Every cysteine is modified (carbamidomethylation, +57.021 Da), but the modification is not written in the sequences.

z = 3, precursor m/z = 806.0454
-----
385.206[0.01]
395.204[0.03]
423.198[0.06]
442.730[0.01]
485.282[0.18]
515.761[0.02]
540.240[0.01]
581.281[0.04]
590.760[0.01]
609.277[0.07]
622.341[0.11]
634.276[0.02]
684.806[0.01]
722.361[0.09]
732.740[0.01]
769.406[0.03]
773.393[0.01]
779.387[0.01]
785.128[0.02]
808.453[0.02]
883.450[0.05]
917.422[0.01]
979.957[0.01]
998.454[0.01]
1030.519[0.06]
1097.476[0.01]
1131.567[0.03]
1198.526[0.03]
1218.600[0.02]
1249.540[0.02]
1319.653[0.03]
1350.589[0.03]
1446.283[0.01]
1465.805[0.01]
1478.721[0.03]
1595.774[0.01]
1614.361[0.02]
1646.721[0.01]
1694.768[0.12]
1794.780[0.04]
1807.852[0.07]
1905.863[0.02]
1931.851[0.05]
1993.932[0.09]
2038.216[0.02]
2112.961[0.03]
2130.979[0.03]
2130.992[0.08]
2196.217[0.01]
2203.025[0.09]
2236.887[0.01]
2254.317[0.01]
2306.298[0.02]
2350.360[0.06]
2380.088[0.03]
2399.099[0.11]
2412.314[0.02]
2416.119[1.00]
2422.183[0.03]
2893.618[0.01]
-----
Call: DVAHWLGCSATSTFNFHPNVR [99%]
Mods: only the fixed ones | Theoretical neutral mass: 2415.1178 Da | Precursor error: -1.4 ppm | Intensity explained: 77% | Cleavages seen: 13 of 20 | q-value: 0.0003 | Source protein: U5 small nuclear ribonucleoprotein 200 kDa helicase (Snrnp200, Q6P4T2) | Residues: 1499-1519
Marked peaks: y6++ 385.206 | a4+ 395.204 | b4+ 423.198 | y4+ 485.282 | y8++ 515.761 | b10-H2O++ 540.240 | a5+ 581.281 | b11-H2O++ 590.760 | b5+ 609.277 | y5+ 622.341 | b12-H2O++ 634.276 | b13-H2O++ 684.806 | b6+ 722.361 | y6+ 769.406 | b7+ 779.387 | y7+ 883.450 | y8+ 1030.519 | b10+ 1097.476 | y9+ 1131.567 | b11+ 1198.526 | y10+ 1218.600 | y11+ 1319.653 | y15+ 1694.768 | b16+ 1794.780 | y16+ 1807.852 | b17+ 1931.851 | y17+ 1993.932 | y18-H2O+ 2112.961 | y18+ 2130.992 | parent+ 2416.119

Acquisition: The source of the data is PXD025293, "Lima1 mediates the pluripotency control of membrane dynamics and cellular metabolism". The sample was obtained from Mus musculus. The sample: treatment: proximity-dependent biotinylation of Lima1 interactors; extract: anti-biotin antibody enrichment of biotinylated peptides. Proteolysis was carried out with trypsin. The instrument was timsTOF Pro. Multiply charged fragments may be listed at their singly charged m/z, since the data were charge-deconvoluted.